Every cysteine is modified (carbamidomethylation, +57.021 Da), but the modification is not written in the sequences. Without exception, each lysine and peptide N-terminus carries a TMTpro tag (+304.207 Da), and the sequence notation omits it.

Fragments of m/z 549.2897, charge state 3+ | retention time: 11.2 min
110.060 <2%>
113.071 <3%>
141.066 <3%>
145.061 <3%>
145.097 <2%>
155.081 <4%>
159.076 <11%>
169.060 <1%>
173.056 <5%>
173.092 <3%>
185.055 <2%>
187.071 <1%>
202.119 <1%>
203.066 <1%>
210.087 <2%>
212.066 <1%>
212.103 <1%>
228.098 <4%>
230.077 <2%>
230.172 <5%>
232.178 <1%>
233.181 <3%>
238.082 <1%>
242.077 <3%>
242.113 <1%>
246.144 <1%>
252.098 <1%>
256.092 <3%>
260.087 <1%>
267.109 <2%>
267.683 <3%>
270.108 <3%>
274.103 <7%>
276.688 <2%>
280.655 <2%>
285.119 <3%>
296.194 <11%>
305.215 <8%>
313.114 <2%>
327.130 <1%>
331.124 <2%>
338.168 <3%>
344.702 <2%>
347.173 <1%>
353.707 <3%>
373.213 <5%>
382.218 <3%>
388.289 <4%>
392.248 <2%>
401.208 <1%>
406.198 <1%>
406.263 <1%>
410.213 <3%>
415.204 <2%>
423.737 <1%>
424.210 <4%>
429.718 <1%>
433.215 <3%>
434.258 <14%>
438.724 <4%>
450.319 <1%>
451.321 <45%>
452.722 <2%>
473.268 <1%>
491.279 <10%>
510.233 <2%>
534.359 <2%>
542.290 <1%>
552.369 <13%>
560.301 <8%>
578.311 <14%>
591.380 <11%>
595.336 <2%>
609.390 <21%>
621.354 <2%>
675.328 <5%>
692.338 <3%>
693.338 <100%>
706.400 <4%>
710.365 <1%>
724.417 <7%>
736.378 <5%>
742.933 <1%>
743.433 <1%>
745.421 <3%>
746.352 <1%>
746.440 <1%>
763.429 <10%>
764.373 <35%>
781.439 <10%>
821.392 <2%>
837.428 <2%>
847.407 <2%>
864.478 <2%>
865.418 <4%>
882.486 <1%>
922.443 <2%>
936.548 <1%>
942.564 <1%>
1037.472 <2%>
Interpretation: EGSDATGDGTK, confident, 99%
Mods: only the fixed ones
Formula: C55[13C]14H114N14[15N]4O27
Monoisotopic mass: 1644.8452 Da
Mass error: +1.3 ppm
Matched intensity: 79%
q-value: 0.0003
Organism: Homo sapiens
Order not shown by the fragments: none
Marked peaks: 141.066 is internal TG-H2O | 145.061 is internal GS | 145.097 is internal AT-CO | 155.081 is internal AT-H2O | 159.076 is internal TG | 173.056 is internal GD | 173.092 is internal AT | 185.055 is internal SD-H2O | 187.071 is internal DA | 203.066 is internal SD | 230.077 is internal GDG | 242.077 is internal GSD-H2O | 256.092 is internal SDA-H2O | 260.087 is internal GSD | 267.683 is y2-H2O^2 | 274.103 is internal SDA | 276.688 is y2^2 | 296.194 is y3-H2O^2 | 305.215 is intact tag | 331.124 is internal GSDA | 353.707 is y4-H2O^2 | 382.218 is y5-H2O^2 | 406.263 is a1 | 434.258 is b1 | 451.321 is y1 | 473.268 is b2-H2O | 491.279 is b2 | 534.359 is y2-H2O | 552.369 is y2 | 560.301 is b3-H2O | 578.311 is b3 | 591.380 is y3-H2O | 609.390 is y3 | 675.328 is b4-H2O | 693.338 is b4 | 706.400 is y4-H2O | 724.417 is y4 | 736.378 is a5 | 763.429 is y5-H2O | 764.373 is b5 | 781.439 is y5 | 837.428 is a6 | 847.407 is b6-H2O | 864.478 is y6-H2O | 865.418 is b6 | 882.486 is y6 | 922.443 is b7 | 1037.472 is b8

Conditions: The sample material stems from Homo sapiens. Recorded for this sample: material: cells. Protease used: trypsin. Fragmentation | HCD.